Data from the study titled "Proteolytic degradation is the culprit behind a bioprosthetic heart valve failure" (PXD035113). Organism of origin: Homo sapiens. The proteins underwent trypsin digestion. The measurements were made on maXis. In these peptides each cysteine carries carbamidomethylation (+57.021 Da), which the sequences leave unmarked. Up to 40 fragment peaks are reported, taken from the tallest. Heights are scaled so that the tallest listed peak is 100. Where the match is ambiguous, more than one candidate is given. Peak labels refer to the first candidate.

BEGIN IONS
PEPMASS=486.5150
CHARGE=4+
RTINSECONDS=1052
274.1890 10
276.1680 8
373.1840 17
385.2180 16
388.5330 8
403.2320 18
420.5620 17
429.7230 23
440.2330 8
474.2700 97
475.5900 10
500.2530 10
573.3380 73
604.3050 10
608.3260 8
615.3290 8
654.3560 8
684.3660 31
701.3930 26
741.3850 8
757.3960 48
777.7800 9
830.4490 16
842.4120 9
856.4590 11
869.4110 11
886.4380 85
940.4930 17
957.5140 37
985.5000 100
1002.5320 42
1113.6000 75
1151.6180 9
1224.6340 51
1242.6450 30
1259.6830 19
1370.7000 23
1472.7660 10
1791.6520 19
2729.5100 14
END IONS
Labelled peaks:
y2	274.1890
b3	373.1840
y3-H2O	385.2180
y3	403.2320
y4	474.2700
y5	573.3380
y6-NH3	684.3660
y6	701.3930
b6	757.3960
y7	830.4490
b7-NH3	869.4110
b7	886.4380
a8	957.5140
b8	985.5000
b9	1113.6000
b10-H2O	1224.6340
b10	1242.6450
b11	1370.7000
Match: TRDRLDEVKEQVAEVR [99%]
Modifications: none
Matched intensity: 73%
Backbone bonds with an ion: 10 of 15
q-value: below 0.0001
Observed mass: 1942.031 Da